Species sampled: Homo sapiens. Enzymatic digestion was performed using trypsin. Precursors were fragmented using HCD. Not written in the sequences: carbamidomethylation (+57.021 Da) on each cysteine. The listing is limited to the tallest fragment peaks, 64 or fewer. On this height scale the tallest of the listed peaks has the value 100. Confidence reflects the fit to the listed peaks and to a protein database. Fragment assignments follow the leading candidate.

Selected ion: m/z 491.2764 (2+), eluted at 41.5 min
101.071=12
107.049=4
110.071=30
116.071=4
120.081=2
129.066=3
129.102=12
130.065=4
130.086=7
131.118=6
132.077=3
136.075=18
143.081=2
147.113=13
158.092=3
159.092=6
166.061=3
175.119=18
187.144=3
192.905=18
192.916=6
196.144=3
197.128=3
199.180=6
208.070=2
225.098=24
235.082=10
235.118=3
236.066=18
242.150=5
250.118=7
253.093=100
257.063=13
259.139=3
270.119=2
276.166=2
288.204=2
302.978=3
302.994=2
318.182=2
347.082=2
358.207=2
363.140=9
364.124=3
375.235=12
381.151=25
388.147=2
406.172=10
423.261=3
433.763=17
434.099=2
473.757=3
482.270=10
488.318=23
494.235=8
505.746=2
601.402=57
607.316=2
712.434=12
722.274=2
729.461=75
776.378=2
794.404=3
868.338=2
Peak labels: 175.12 [y1+ +R], 276.17 [y2+ +T], 375.24 [y3+ +V], 488.32 [y4+ +I], 601.40 [y5+ +L], 729.46 [y6+ +Q], 433.76 [y7++ +H], 253.09 [b2+ +N[Deamidated]H], 381.15 [b3+ +Q], 494.24 [b4+ +L], 607.32 [b5+ +I], 158.09 [y1-NH3+], 259.14 [y2-NH3+], 358.21 [y3-NH3+], 712.43 [y6-NH3+], 235.08 [b2-H2O+], 236.07 [b2-NH3+], 363.14 [b3-H2O+], 364.12 [b3-NH3+], 225.10 [a2+], 482.27 [parent-H2O++], 242.15 [int(QL)], 101.07 [Q immonium], 110.07 [H immonium]
Candidate peptides: {"N[Deamidated]HQLIVTR": "very high, 99%"}
Molecular formula: C42H72N14O13
Source protein: Inter-alpha-trypsin inhibitor heavy chain H3 (ITIH3, Q06033)
Position in protein: 841-848
Protein's organism: Homo sapiens